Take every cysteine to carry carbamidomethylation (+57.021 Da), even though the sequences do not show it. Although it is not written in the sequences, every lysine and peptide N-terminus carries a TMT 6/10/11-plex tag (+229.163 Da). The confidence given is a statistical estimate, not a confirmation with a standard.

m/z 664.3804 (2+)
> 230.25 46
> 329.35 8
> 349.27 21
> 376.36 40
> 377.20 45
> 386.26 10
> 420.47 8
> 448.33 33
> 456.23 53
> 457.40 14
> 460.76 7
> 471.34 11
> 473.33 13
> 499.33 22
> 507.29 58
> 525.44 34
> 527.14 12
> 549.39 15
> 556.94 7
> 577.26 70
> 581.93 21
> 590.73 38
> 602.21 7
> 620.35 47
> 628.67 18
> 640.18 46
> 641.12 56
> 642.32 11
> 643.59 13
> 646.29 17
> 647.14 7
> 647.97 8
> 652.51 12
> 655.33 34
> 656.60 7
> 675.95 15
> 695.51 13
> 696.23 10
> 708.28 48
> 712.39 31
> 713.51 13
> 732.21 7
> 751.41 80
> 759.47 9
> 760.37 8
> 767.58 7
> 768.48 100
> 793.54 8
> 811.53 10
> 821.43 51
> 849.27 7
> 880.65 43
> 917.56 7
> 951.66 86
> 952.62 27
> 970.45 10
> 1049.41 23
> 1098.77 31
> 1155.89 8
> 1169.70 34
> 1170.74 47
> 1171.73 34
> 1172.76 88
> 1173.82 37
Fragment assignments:
  349.27 a1
  376.36 y1 or y4++
  377.20 b1
  448.33 b2
  507.29 y2
  549.39 a3
  577.26 b3
  620.35 y3
  655.33 p-H2O++
  708.28 b4
  751.41 y4
  793.54 a5
  821.43 b5
  880.65 y5
  951.66 y6
  952.62 y6 isotope
Possible sequences:
  FAEMLMK (confident, 99%)
Elemental formula: C55[13C]8H104N10[15N]2O14S2
Theoretical neutral mass: 1326.7445 Da
Error: +1.3 ppm
Taxon: Paratrimastix pyriformis
Precursor neutral mass: 1326.746 Da

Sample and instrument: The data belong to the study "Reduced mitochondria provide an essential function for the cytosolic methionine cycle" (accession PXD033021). The sample analysed here came from Paratrimastix pyriformis. Recorded for this sample: material: cells; tmt channels: differential centrifugation subcellular fractions (LOPIT). The peptides result from digestion with trypsin. Instrument = Orbitrap Fusion; fragmentation = CID. Low-resolution MS/MS; allow 0.5 m/z on fragment masses.